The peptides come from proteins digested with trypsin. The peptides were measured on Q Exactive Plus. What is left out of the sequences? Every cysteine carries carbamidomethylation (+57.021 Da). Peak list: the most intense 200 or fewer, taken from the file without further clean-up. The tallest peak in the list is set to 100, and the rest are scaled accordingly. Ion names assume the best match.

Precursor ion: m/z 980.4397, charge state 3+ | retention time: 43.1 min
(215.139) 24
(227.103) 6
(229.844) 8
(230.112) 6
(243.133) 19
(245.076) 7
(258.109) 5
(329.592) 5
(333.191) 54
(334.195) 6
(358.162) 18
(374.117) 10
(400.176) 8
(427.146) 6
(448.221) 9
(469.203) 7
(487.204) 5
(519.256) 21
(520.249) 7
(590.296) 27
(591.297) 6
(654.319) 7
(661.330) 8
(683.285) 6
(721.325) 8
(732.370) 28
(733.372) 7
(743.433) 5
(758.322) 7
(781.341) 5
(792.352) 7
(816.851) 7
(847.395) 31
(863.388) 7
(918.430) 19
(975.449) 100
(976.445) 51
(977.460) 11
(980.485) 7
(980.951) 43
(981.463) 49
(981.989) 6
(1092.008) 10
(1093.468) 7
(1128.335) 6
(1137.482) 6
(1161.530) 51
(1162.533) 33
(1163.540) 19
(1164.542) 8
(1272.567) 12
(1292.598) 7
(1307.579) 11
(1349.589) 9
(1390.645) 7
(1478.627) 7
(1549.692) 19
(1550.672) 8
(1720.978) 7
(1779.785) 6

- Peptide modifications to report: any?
  Nope.

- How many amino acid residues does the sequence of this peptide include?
  The peptide is 28 residues long.

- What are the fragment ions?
  - y2 +WK, 333.191
- y3 +D, 448.221
- y4 +A, 519.256
- y5 +A, 590.296
- y6 +A, 661.330
- y7 +A, 732.370
- y8 +D, 847.395
- y9 +A, 918.430
- y10 +G, 975.449
- y11 +W, 1161.530
- y13 +TQ, 1390.645
- b2 +LE, 243.133
- b3 +D, 358.162
- b4 +E, 487.204
- b7 +EAA, 758.322
- b10 +PHT, 1093.468
- b12 +AQ, 1292.598
- b14 +AD, 1478.627
- b15 +A, 1549.692
- y12-NH3, 1272.567
- b4-H2O, 469.203
- b16-H2O++, 816.851
- a2, 215.139
- TQ internal, 230.112
- ED internal, 245.076
- ADA internal, 258.109
- EDE internal, 374.117
- y2 isotope, 334.195
- y5 isotope, 591.297
- y7 isotope, 733.372
- y10 isotope, 976.445
- y11 isotope, 1162.533
- y11 2nd isotope, 1163.540
- y11 3rd isotope, 1164.542

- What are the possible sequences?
  LEDEEAAPHTAQADATQWGADAAAADWK
Est. probability: 99%